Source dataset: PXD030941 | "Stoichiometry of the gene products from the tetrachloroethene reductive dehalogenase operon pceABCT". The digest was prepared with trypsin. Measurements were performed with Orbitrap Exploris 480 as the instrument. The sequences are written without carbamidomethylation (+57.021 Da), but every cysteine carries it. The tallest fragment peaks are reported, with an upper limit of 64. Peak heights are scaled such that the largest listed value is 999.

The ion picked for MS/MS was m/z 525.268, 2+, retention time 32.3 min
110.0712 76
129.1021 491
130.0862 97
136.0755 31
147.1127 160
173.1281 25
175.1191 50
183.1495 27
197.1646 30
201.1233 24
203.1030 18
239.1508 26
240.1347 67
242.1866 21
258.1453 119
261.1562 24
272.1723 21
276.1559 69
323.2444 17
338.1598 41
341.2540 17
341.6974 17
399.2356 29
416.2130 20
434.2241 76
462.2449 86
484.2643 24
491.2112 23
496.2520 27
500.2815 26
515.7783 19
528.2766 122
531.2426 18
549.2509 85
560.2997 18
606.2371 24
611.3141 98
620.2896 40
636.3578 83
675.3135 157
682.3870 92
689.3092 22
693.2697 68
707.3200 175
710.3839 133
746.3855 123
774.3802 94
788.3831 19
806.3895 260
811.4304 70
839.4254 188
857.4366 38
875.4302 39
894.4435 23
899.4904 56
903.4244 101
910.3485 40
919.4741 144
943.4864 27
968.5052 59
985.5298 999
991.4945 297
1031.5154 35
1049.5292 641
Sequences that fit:
1. RIEEM(+15.99)VEK: very high, 99%
Calculated mass: 1048.5223 Da; Explained intensity: 44%; Residues whose order the peaks leave open: R1-E3
Assigned peaks:
129.1021 y1-H2O
130.0862 y1-NH3
147.1127 y1
258.1453 y2-H2O
276.1559 y2
338.1598 b5 2+
399.2356 b3
500.2815 a4
528.2766 b4
611.3141 b5-CH4SO
675.3135 b5
710.3839 b6-CH4SO
746.3855 a6
774.3802 b6
839.4254 b7-CH4SO
875.4302 a7
903.4244 b7
1049.5292 parent